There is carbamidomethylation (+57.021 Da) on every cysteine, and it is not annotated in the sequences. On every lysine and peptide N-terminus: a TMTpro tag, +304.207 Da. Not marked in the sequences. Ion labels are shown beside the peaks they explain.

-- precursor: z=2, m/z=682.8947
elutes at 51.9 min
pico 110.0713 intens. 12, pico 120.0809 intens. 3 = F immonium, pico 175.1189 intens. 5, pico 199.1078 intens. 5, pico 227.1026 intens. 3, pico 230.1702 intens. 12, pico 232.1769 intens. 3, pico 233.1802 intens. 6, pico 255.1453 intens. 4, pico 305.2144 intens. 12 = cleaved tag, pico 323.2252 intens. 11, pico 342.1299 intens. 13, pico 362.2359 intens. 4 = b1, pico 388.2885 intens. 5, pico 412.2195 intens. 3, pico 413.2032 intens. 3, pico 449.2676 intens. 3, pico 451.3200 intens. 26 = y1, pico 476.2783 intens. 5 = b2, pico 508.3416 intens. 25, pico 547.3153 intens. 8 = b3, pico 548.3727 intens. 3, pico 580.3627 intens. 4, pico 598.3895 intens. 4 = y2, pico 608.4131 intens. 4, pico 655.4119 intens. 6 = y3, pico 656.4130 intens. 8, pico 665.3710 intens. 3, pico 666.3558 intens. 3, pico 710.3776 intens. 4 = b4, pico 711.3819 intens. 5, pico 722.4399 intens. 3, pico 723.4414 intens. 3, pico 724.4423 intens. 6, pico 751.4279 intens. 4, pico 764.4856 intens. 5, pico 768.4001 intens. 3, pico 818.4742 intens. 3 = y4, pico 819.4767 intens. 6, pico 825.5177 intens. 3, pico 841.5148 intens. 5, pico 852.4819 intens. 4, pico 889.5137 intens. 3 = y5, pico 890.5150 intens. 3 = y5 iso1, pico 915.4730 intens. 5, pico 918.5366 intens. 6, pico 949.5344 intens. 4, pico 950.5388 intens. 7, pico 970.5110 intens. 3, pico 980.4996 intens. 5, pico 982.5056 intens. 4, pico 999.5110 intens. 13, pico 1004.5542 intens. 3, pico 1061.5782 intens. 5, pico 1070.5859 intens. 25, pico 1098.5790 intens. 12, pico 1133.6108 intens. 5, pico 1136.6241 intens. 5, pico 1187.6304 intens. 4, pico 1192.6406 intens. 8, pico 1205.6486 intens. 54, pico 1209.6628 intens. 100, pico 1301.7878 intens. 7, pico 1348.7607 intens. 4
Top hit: GNAYGFK [fairly high]
Mods: only the fixed ones | Formula: C51[13C]14H99N11[15N]4O16 | Error: +0.2 ppm | Intensity explained: 15% | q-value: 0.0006 | From protein: Disheveled-associated activator of morphogenesis 1 (Daam1, A0A8I6GM04) | Position in protein: 830-836

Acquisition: The sample comes from Rattus norvegicus. Sample details: material: hippocampus; time: young adult (8 weeks old at start); tmt mix: ethanol gavage and water gavage rats; fraction: 12. Digestion of the proteins employed trypsin. The data come from Q Exactive HF.